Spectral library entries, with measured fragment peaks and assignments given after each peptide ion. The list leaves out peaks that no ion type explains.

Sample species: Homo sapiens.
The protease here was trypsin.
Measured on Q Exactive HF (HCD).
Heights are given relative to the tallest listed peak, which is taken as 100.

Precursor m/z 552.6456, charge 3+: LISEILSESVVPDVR
158.092;2% y1-NH3, 159.113;4% SV-CO internal, 175.119;16% y1, 187.108;4% SV internal, 189.087;5% SE-CO internal, 199.071;5% SE-H2O internal, 199.180;25% a2, 201.123;4% IS internal, 213.087;4% PD internal, 215.138;2% EI-CO internal
217.081;16% SE internal, 227.175;12% b2, 243.133;2% EI internal, 243.637;11% y4++, 257.161;6% y2-NH3, 274.187;100% y2, 286.103;7% SES-H2O internal, 296.196;4% b3-H2O, 304.114;2% SES internal, 312.154;10% VPD internal
314.206;3% b3, 330.165;18% ISE internal, 389.209;6% y3, 415.254;2% a4, 425.240;10% b4-H2O, 443.249;20% b4, 469.240;8% y4-NH3, 486.266;44% y4, 494.260;5% y9++, 528.338;4% a5
538.321;4% b5-H2O, 556.334;8% b5, 585.336;20% y5, 669.414;3% b6, 684.405;8% y6, 771.432;13% y7, 900.483;4% y8, 969.495;3% y9-H2O, 987.508;7% y9, 1100.581;3% y10
Reliability: almost certain

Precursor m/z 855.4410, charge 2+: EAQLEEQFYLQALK
147.113;26% y1, 173.092;14% a2, 183.076;27% b2-H2O, 185.128;6% AL internal, 200.103;33% AQ internal, 201.086;9% b2, 214.155;12% QL-CO internal, 215.139;8% LE-CO internal, 225.123;10% LE-H2O internal, 240.098;6% EQ-H2O internal
241.081;9% EE-H2O internal, 242.149;15% QL internal, 243.134;19% LE internal, 258.108;10% EQ internal, 259.092;11% EE internal, 260.197;11% y2, 311.135;100% b3-H2O, 313.187;18% AQL internal, 329.145;49% b3, 331.234;22% y3
424.219;13% b4-H2O, 441.279;10% y4-H2O, 442.263;12% y4-NH3, 459.291;28% y4, 476.248;8% YLQA internal, 500.232;6% QLEE internal, 534.221;7% EEQF internal, 552.284;6% QFYL internal, 553.264;11% b5-H2O, 572.377;25% y5
735.447;27% y6, 810.364;10% b7-H2O, 882.515;29% y7, 993.529;10% y8-NH3, 1010.575;14% y8, 1139.606;28% y9, 1268.655;29% y10, 1381.730;20% y11
Reliability: almost certain

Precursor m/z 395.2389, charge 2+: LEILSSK
147.113;35% y1, 173.129;3% LS-CO internal, 175.072;4% SS internal, 183.113;3% LS-H2O internal, 199.180;16% IL-CO internal, 201.123;11% LS internal, 215.139;100% a2, 216.135;16% y2-H2O, 225.124;4% b2-H2O, 227.175;16% IL internal
234.145;42% y2, 243.134;57% b2, 296.198;4% ILS-H2O internal, 303.165;12% y3-H2O, 314.207;4% ILS internal, 321.177;91% y3, 338.206;6% b3-H2O, 356.219;7% b3, 416.250;8% y4-H2O, 434.261;44% y4
529.331;4% y5-H2O, 547.347;42% y5, 658.378;10% y6-H2O, 676.389;29% y6
Reliability: almost certain

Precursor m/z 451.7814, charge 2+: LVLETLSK
147.113;10% y1, 173.129;2% LS-CO internal, 183.112;2% LS-H2O internal, 185.165;100% a2, 187.144;6% TL-CO internal, 197.128;2% TL-H2O internal, 201.124;2% LS internal, 213.087;5% ET-H2O internal, 213.160;26% b2, 215.139;14% TL internal
216.134;8% y2-H2O, 231.097;2% ET internal, 234.145;34% y2, 243.134;22% LE internal, 284.161;2% TLS-H2O internal, 302.171;4% TLS internal, 326.171;21% LET-H2O internal, 329.219;1% y3-H2O, 342.202;2% VLE internal, 344.181;29% LET internal
347.228;15% y3, 430.266;4% y4-H2O, 431.213;2% ETLS internal, 443.250;3% VLET internal, 448.276;29% y4, 457.263;3% LETL internal, 559.307;7% y5-H2O, 577.319;17% y5, 672.394;5% y6-H2O, 690.403;59% y6
771.463;1% y7-H2O, 789.471;12% y7
Reliability: almost certain

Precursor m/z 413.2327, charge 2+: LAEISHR
157.133;61% a2, 175.120;54% y1, 185.129;59% b2, 201.088;17% AE internal, 201.123;12% IS internal, 312.173;18% y2, 399.209;65% y3, 512.292;66% y4, 641.336;65% y5, 712.375;100% y6
Reliability: almost certain

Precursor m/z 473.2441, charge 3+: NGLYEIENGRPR
158.092;7% y1-NH3, 171.113;7% GL internal, 172.071;49% b2, 175.119;43% y1, 255.145;14% y2-NH3, 265.118;27% YE-CO internal, 268.129;11% b3-NH3, 272.172;37% y2, 285.156;26% b3, 293.112;30% YE internal
300.173;27% y5++, 364.693;12% y6++, 421.235;57% y7++, 468.263;9% y4-NH3, 476.752;19% y8-H2O++, 485.757;46% y8++, 558.776;7% y9-NH3++, 567.288;100% y9++, 582.309;18% y5-NH3, 599.334;9% y5
623.831;16% y10++, 652.341;17% y11++, 711.353;26% y6-NH3, 728.382;14% y6, 824.437;16% y7-NH3, 841.458;8% y7
Reliability: almost certain